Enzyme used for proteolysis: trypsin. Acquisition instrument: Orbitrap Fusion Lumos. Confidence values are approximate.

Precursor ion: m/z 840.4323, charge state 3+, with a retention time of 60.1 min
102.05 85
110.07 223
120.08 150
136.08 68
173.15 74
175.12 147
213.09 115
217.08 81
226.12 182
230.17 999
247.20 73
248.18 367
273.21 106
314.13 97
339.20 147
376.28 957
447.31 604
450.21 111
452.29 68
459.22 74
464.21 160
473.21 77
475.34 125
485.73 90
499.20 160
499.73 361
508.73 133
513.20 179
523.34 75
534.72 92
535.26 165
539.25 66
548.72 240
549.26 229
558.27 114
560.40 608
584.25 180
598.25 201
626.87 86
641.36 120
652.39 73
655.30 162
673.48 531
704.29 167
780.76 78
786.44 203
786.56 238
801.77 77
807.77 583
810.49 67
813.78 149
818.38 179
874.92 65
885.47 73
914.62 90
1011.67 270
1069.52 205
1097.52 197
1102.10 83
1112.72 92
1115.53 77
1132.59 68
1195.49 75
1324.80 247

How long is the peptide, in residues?
A total of 18 residues.

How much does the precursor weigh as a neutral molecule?
2518.275 Da [(m/z − 1.00728) × 3].

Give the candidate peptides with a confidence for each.
(+229.16)-ERGS(+79.97)C(+45.99)HAVPDTPQILLAK(+229.16)
Confidence in the match: secure, 99%
Other candidates: -

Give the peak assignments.
376.28 y1, 447.31 y2, 560.40 y3, 673.48 y4, 786.56 y5, 914.62 y6, 1011.67 y7, 1112.72 y8, 1324.80 y10, 513.20 b6++, 548.72 b7++, 1195.49 b8, 598.25 b8++, 704.29 b10++, 641.36 b4-H3PO4, 464.21 b6-H3PO4++, 499.73 b7-H3PO4++, 1097.52 b8-H3PO4, 549.26 b8-H3PO4++, 655.30 b10-H3PO4++, 818.38 b13-H3PO4++, 874.92 b14-H3PO4++, 807.77 precursor-H3PO4+++, 213.09 int(PD), 217.08 int(DT), 226.12 int(PQ), 314.13 int(PDT), 339.20 int(PQI), 452.29 int(PQIL), 539.25 int(PDTPQ), 102.05 imm. E, 110.07 imm. H, 230.17 intact tag

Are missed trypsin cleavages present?
The sequence shows 1: after R2.

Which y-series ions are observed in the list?
y1, y2, y3, y4, y5, y6, y7, y8 and y10.

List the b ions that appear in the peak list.
b6, b7, b8 and b10.